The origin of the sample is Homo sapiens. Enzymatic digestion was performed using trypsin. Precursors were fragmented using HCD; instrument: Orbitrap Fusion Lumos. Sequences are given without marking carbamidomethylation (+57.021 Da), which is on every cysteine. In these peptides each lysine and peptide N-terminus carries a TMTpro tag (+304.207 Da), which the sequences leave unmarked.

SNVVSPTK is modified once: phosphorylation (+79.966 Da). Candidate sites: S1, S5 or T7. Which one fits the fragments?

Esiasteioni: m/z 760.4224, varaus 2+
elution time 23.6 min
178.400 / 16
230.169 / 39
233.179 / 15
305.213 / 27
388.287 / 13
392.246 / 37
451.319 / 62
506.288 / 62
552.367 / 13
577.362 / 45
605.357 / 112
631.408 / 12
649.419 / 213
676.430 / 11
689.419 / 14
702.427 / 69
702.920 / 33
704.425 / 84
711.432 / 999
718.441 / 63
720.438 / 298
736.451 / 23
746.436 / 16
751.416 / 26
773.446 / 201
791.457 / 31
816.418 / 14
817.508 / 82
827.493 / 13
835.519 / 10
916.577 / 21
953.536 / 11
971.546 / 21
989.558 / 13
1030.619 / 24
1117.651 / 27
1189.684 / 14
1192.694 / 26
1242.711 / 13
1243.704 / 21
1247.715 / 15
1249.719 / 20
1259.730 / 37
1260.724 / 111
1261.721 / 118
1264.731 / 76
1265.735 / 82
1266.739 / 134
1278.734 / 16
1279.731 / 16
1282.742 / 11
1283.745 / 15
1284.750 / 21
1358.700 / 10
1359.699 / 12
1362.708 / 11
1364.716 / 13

Compatible with y2 at 552.367 and y3 at 649.419: S5. Not compatible: T7. When tested against b2 at 506.288, b3 at 605.357 and b4 at 704.425, the placement at S5 holds and the placement at S1 does not. S5 is the site: SNVVS(+79.97)PTK.

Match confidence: 0.99
Marked peaks:
  451.319 y1
  552.367 y2
  649.419 y3
  816.418 y4
  392.246 b1
  506.288 b2
  605.357 b3
  704.425 b4
  631.408 y3-H2O
  718.441 y4-H3PO4
  817.508 y5-H3PO4
  916.577 y6-H3PO4
  1030.619 y7-H3PO4
  773.446 b5-H3PO4
  971.546 b7-H3PO4
  577.362 a3
  676.430 a4
  711.432 precursor-H3PO4++
  751.416 precursor-H2O++
  305.213 cleaved tag